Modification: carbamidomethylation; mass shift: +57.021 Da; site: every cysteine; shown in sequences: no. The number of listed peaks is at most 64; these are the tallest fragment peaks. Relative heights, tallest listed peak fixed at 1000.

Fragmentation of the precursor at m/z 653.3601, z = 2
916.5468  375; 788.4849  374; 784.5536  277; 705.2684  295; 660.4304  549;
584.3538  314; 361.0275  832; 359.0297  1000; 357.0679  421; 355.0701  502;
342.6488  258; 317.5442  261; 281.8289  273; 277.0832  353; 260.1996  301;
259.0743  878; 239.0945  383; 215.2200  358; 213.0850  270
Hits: {"EM[+15.9949]LQQSK[+72.0211]ILK": "80%"}
Observed mass: 1304.706 Da
Annotated peaks: b2-CH4SO = 213.09, b2-H2O = 259.07, y2 = 260.20, b2 = 277.08, y5 = 660.43, y6 = 788.48, y7 = 916.55

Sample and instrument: Species sampled: Homo sapiens. Experimental condition: strain: HepG2; material: cells; health: hepatoblastoma; genotype: SIRT1 knockout; extract: lysine lactylation peptide enrichment (pan anti-Kla). The peptides result from digestion with trypsin. Note that the data were acquired on Q Exactive HF with HCD fragmentation.